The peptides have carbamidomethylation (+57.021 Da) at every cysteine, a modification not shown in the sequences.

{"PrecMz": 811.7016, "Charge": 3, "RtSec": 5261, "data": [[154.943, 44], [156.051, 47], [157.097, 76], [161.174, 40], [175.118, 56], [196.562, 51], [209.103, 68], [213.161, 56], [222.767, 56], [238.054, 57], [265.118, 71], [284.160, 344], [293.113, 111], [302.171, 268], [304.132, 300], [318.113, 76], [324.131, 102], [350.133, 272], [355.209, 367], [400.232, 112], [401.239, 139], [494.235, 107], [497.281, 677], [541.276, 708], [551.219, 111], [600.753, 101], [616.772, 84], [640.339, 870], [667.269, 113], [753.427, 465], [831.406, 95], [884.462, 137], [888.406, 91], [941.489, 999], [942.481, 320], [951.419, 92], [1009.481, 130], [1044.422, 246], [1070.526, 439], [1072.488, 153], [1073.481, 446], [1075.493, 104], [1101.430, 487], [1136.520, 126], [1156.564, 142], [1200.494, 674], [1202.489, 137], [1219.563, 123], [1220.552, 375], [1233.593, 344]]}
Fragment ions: 157.097 b2, 209.103 internal-HA, 213.161 internal-IV, 265.118 internal-YE-CO, 293.113 internal-YE, 304.132 b3, 318.113 internal-EGM, 324.131 internal-EHG, 350.133 internal-YEG, 355.209 y3, 541.276 y5, 551.219 b10++, 600.753 b11++, 640.339 y6, 753.427 y7, 884.462 y8, 941.489 y9, 1070.526 y10, 1101.430 b10, 1200.494 b11, 1233.593 y11
Proposed peptide: GVM(ox)MVEHGDEVYEGMIVGEHAK
Est. probability: 70%
Could also be: GVMM(ox)VEHGDEVYEGMIVGEHAK (30%)
These differ only in where the modification sits.
Protein match: Large ribosomal subunit assembly factor BipA (typA, Q6MRF0); Taxon: Bdellovibrio bacteriovorus; Neutral mass: 2432.083 Da
Another precursor seems to contribute: TSLVFGQM(ox)NEPPGAR/2 at m/z 810.40, with 175.118 y1, 302.171 b3, 400.232 y4, 401.239 b4, 497.281 y5, 1072.488 y10, 1220.552 b11

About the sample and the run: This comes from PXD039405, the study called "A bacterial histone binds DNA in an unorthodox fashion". Sample details: organism: Bdellovibrio bacteriovorus; material: cells; extract: whole cell extract; method: Q Exactive, HCD, 120 min gradient. The peptides result from digestion with trypsin. Fragmentation method: HCD.